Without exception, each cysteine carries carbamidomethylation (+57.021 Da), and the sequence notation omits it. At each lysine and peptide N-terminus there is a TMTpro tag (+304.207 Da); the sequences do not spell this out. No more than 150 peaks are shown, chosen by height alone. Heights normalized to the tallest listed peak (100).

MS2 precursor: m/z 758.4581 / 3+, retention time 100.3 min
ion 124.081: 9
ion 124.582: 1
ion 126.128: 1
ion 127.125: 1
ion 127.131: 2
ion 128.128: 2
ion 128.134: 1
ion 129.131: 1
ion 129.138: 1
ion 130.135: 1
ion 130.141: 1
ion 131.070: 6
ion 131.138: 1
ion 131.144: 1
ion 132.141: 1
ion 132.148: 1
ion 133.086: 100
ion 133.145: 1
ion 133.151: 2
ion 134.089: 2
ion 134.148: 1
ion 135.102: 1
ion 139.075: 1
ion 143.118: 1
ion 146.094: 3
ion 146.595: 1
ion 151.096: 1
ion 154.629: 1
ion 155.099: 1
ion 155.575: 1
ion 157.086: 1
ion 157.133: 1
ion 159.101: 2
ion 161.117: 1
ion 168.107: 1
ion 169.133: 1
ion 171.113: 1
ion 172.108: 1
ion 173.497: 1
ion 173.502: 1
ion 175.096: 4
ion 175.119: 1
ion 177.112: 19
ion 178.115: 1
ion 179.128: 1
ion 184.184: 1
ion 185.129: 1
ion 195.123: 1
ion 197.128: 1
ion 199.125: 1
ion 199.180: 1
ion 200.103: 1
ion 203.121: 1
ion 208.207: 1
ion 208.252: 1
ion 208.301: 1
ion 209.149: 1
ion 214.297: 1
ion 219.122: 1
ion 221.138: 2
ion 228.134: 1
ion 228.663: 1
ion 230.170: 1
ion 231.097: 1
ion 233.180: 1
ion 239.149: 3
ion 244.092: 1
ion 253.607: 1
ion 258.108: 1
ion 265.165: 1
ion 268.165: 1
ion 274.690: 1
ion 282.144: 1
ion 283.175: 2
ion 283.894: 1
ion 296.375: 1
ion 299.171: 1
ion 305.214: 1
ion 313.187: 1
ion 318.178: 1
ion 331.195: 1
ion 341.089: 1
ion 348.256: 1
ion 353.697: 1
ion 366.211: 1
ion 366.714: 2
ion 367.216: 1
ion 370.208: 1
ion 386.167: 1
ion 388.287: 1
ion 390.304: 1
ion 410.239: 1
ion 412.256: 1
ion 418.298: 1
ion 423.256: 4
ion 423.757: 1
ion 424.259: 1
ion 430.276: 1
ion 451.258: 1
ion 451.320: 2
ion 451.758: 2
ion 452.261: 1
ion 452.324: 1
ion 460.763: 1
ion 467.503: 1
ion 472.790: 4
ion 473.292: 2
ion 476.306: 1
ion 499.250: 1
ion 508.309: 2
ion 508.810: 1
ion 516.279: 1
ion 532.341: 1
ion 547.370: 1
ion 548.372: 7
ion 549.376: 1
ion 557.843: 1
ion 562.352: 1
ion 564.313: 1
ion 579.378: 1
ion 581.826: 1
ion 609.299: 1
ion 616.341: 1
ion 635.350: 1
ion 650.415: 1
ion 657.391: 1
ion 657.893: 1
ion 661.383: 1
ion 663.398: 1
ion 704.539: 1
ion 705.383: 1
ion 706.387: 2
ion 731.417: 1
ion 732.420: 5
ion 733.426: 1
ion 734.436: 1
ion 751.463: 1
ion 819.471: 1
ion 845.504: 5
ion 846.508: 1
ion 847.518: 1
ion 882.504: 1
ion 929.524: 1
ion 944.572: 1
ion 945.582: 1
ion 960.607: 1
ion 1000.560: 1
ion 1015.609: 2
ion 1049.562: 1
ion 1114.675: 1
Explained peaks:
126.13,reporter ion
127.13,reporter ion
127.13,reporter ion
128.13,reporter ion
128.13,reporter ion
129.13,reporter ion
129.14,reporter ion
130.14,reporter ion
130.14,reporter ion
131.14,reporter ion
131.14,reporter ion
132.14,reporter ion
132.15,reporter ion
133.15,reporter ion
133.15,reporter ion
134.15,reporter ion
274.69,y2^2
299.17,int. AVQ
305.21,tag ion
313.19,int. QAI
370.21,int. AVQA
390.30,a1
412.26,int. VQAI
418.30,b1
451.32,y1
452.32,y1 isotope
532.34,b2
548.37,y2
549.38,y2 isotope
661.38,b3
663.40,y3
732.42,b4
733.43,b4 isotope
734.44,y4
845.50,b5
846.51,b5 isotope
847.52,b5 2nd isotope
944.57,b6
945.58,b6 isotope
960.61,y6
1015.61,b7
1114.68,b8
Proposed sequence: INEAIVAVQAIIADPK (confidence 0.99)
Modifications: only the fixed ones
Chemical formula: C91[13C]14H179N21[15N]4O29
Mass error: -5.6 ppm
Matched intensity: 20%
Measured neutral mass: 2272.352 Da
Order taken from the database: Q9-A10

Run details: This one is from Rattus norvegicus. Sample conditions: material: whole brain. The protease here was trypsin. The mass spectrometer used was Orbitrap Fusion, with HCD as the fragmentation method.